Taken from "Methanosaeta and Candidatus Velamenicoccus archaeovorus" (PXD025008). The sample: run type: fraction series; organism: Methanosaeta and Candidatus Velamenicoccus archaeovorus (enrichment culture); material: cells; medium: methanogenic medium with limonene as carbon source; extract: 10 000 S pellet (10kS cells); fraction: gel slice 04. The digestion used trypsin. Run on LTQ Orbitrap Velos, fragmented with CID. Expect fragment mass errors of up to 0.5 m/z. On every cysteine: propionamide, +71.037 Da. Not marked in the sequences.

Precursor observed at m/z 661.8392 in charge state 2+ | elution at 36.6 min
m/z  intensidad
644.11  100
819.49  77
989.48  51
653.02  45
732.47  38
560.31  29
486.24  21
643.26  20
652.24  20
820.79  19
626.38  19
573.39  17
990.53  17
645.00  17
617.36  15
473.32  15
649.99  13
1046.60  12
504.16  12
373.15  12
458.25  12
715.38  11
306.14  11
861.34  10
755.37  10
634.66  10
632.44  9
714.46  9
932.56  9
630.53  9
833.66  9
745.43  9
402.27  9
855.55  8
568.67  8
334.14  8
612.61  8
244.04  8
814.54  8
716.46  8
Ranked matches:
- EFGGLSATSAQVR (confident)
PTMs: none; Chemical formula: C56H91N17O20; Precursor error: +0.9 ppm; Intensity explained: 55%; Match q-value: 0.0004; Order not fixed by the main ion series: E1-F2, A7-T8, Q11-R13
What each peak is: 306.14 a3 | 334.14 b3 | 373.15 b4-18 | 402.27 y3 | 473.32 y4 | 486.24 b5-18 | 504.16 b5 | 560.31 y5 | 573.39 b6-18 | 653.02 parent-18^2+ | 714.46 y7-18 | 715.38 y7-17 | 732.47 y7 | 745.43 b8-18 | 819.49 y8 | 932.56 y9 | 989.48 y10 | 990.53 y10 M+1 | 1046.60 y11